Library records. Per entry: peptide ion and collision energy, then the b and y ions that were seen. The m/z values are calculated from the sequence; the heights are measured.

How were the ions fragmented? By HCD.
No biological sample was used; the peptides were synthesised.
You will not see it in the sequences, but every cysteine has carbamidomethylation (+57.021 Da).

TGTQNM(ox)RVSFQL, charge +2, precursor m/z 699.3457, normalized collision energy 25
mz=132.10 height=3 id=y1
mz=159.08 height=3 id=b2
mz=260.12 height=5 id=b3
mz=260.16 height=53 id=y2
mz=388.18 height=4 id=b4
mz=407.23 height=24 id=y3
mz=452.72 height=3 id=b8²⁺
mz=494.26 height=13 id=y4
mz=496.23 height=14 id=b9²⁺
mz=502.23 height=3 id=b5
mz=569.77 height=32 id=b10²⁺
mz=569.79 height=32 id=y9²⁺
mz=620.31 height=34 id=y10²⁺
mz=633.80 height=100 id=b11²⁺
mz=648.82 height=4 id=y11²⁺
mz=749.43 height=11 id=y6
mz=805.36 height=9 id=b7
mz=896.47 height=9 id=y7
mz=904.43 height=51 id=b8
mz=991.46 height=40 id=b9
mz=1010.51 height=31 id=y8
mz=1138.53 height=85 id=b10

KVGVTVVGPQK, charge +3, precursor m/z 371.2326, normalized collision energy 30
mz=138.09 height=1 id=y2²⁺
mz=147.11 height=7 id=y1
mz=186.62 height=6 id=y3²⁺
mz=215.13 height=2 id=y4²⁺
mz=228.17 height=3 id=b2
mz=264.66 height=6 id=y5²⁺
mz=275.17 height=5 id=y2
mz=285.19 height=4 id=b3
mz=372.22 height=42 id=y3
mz=384.26 height=17 id=b4
mz=429.25 height=100 id=y4
mz=485.31 height=32 id=b5
mz=528.31 height=60 id=y5
mz=584.38 height=43 id=b6
mz=627.38 height=7 id=y6
mz=728.43 height=1 id=y7
mz=740.47 height=1 id=b8

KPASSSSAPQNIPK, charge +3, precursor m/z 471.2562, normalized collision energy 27
mz=147.11 height=3 id=y1
mz=226.15 height=4 id=b2
mz=236.13 height=1 id=b5²⁺
mz=244.17 height=20 id=y2
mz=297.19 height=1 id=b3
mz=323.16 height=1 id=b7²⁺
mz=348.71 height=100 id=y6²⁺
mz=357.25 height=2 id=y3
mz=358.68 height=1 id=b8²⁺
mz=384.22 height=6 id=b4
mz=407.21 height=1 id=b9²⁺
mz=471.24 height=7 id=b10²⁺
mz=471.29 height=9 id=y4
mz=528.26 height=3 id=b11²⁺
mz=558.29 height=6 id=b6
mz=584.80 height=2 id=b12²⁺
mz=599.35 height=8 id=y5
mz=645.32 height=31 id=b7
mz=696.40 height=83 id=y6
mz=716.36 height=34 id=b8
mz=767.44 height=4 id=y7
mz=854.47 height=2 id=y8
mz=941.47 height=1 id=b10
mz=1055.51 height=2 id=b11

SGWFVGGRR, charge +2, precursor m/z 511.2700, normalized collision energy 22
mz=175.12 height=100 id=y1
mz=272.67 height=21 id=y5²⁺
mz=331.14 height=66 id=b3
mz=346.20 height=31 id=y6²⁺
mz=439.24 height=55 id=y7²⁺
mz=445.26 height=76 id=y4
mz=478.21 height=53 id=b4
mz=544.33 height=55 id=y5
mz=577.28 height=42 id=b5
mz=691.40 height=38 id=y6
mz=847.42 height=56 id=b8

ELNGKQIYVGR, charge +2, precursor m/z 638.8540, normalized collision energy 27
mz=175.12 height=36 id=y1
mz=232.14 height=23 id=y2
mz=243.13 height=11 id=b2
mz=331.21 height=12 id=y3
mz=460.77 height=7 id=y8²⁺
mz=494.27 height=46 id=y4
mz=517.79 height=58 id=y9²⁺
mz=574.33 height=20 id=y10²⁺
mz=607.36 height=37 id=y5
mz=670.35 height=13 id=b6
mz=735.41 height=100 id=y6
mz=783.44 height=7 id=b7
mz=863.51 height=14 id=y7
mz=920.53 height=42 id=y8
mz=1034.57 height=35 id=y9

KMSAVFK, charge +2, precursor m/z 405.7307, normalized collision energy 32
mz=147.11 height=76 id=y1
mz=259.14 height=3 id=b5²⁺
mz=260.14 height=9 id=b2
mz=294.18 height=100 id=y2
mz=347.17 height=5 id=b3
mz=393.25 height=19 id=y3
mz=418.21 height=8 id=b4
mz=464.29 height=9 id=y4
mz=517.28 height=15 id=b5
mz=551.32 height=43 id=y5
mz=664.35 height=6 id=b6
mz=682.36 height=45 id=y6

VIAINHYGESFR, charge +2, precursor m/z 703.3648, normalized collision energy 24
mz=175.12 height=5 id=y1
mz=213.16 height=20 id=b2
mz=284.20 height=40 id=b3
mz=322.19 height=1 id=y2
mz=397.28 height=7 id=b4
mz=409.22 height=9 id=y3
mz=448.21 height=5 id=y7²⁺
mz=505.23 height=16 id=y8²⁺
mz=511.32 height=5 id=b5
mz=538.26 height=3 id=y4
mz=561.77 height=29 id=y9²⁺
mz=595.28 height=20 id=y5
mz=597.29 height=100 id=y10²⁺
mz=648.38 height=13 id=b6
mz=653.83 height=23 id=y11²⁺
mz=758.35 height=25 id=y6
mz=811.45 height=9 id=b7
mz=868.47 height=2 id=b8
mz=895.41 height=26 id=y7
mz=997.51 height=6 id=b9
mz=1009.45 height=50 id=y8
mz=1122.53 height=13 id=y9
mz=1193.57 height=30 id=y10
mz=1231.61 height=1 id=b11